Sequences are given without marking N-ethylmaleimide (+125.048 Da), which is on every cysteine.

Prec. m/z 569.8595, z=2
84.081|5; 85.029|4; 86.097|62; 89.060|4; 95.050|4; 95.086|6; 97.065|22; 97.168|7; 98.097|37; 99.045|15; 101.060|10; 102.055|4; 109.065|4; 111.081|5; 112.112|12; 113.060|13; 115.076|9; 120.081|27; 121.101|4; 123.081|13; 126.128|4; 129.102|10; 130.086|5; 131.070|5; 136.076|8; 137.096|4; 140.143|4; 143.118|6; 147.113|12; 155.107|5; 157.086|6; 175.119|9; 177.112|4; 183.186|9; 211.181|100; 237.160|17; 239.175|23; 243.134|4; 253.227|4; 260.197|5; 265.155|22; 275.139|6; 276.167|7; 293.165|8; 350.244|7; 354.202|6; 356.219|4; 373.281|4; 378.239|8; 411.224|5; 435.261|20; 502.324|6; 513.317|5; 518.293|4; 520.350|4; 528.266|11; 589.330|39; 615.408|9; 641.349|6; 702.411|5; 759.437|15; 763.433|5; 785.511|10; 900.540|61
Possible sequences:
1) (+26.02)-IVDGIIELLK 75%
Identified fragments: a2 211.181 | immonium L/I 86.097 | y8 900.540 | b2 239.175 | y1 147.113 | a1 112.112 | y1-H2O 129.102 | y7 785.511 | y5 615.408 | b3 354.202 | y4 502.324 | b4 411.224 | immonium K-NH3 84.081 | y1-NH3 130.086 | y2 260.197 | y3 373.281 | int IIE 356.219 | immonium E 102.055 | int IE 243.134

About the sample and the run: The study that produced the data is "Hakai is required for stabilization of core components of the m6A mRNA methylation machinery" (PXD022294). Species of origin: Drosophila melanogaster. Proteins were digested with trypsin. Which instrument and fragmentation? Q Exactive Plus and HCD.